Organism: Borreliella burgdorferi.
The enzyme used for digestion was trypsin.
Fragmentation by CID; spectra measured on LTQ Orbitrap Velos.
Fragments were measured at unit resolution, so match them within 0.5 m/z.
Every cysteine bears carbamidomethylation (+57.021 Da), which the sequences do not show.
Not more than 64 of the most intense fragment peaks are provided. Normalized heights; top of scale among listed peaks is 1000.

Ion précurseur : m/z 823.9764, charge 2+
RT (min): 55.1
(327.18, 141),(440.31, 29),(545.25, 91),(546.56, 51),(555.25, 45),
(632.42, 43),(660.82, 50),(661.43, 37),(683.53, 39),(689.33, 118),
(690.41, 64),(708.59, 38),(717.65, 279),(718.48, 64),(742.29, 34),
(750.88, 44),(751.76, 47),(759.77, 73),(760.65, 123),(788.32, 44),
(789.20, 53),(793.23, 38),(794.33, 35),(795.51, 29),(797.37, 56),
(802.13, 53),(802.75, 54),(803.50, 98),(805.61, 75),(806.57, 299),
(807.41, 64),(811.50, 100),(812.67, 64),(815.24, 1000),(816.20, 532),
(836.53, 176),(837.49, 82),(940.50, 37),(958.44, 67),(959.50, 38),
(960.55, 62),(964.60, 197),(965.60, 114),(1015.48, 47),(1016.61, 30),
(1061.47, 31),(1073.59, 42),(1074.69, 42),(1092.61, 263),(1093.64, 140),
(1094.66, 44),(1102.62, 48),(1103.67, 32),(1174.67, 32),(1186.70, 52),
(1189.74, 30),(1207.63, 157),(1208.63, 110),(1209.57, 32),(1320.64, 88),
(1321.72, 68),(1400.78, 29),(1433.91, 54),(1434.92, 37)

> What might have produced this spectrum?
NVLIDKKFGSPTVTK, very high

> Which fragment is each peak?
327.18: b3 | 440.31: b4 | 545.25: y5 | 555.25: b5 | 632.42: y6 | 660.82: y12 2+ | 689.33: y7 | 690.41: y7 iso1 | 717.65: y13 2+ | 811.50: b7 | 812.67: b7 iso1 | 815.24: parent-H2O 2+ | 836.53: y8 | 837.49: y8 iso1 | 940.50: b8-H2O | 958.44: b8 | 959.50: b8 iso1 | 964.60: y9 | 965.60: y9 iso1 | 1015.48: b9 | 1016.61: b9 iso1 | 1092.61: y10 | 1093.64: y10 iso1 | 1102.62: b10 | 1103.67: b10 iso1 | 1207.63: y11 | 1208.63: y11 iso1 | 1320.64: y12 | 1321.72: y12 iso1 | 1433.91: y13 | 1434.92: y13 iso1

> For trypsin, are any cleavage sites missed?
2; cleavage was missed after K6 and K7.

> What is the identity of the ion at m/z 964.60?
What appears at m/z 964.60 is y9, namely the last 9 residues (KFGSPTVTK), charge 1+.

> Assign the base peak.
That peak, m/z 815.24, is parent-H2O 2+: the whole peptide after loss of water.